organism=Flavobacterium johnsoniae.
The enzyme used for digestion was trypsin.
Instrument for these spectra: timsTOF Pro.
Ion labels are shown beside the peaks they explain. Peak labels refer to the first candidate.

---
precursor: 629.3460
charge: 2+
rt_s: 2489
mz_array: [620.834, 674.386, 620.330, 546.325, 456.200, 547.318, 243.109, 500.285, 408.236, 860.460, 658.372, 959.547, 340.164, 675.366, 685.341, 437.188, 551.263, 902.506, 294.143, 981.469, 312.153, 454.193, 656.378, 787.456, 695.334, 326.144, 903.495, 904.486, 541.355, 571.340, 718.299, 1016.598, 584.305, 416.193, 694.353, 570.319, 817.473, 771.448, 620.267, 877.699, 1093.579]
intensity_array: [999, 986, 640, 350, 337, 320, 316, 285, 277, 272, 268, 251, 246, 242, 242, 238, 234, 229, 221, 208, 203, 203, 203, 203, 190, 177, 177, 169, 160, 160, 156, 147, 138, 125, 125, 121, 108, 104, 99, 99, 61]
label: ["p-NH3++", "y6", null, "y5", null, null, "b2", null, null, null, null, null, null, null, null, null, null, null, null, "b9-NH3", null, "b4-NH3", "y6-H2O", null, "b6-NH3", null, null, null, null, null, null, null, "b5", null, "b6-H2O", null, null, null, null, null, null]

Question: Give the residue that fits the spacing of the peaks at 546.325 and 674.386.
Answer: A gap of 128.061 fits glutamine (Q), residue mass 128.059.

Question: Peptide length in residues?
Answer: Residue count: 11.

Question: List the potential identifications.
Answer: QNIDIQTNALK
Estimated probability: 99%
Lower-ranked matches: none close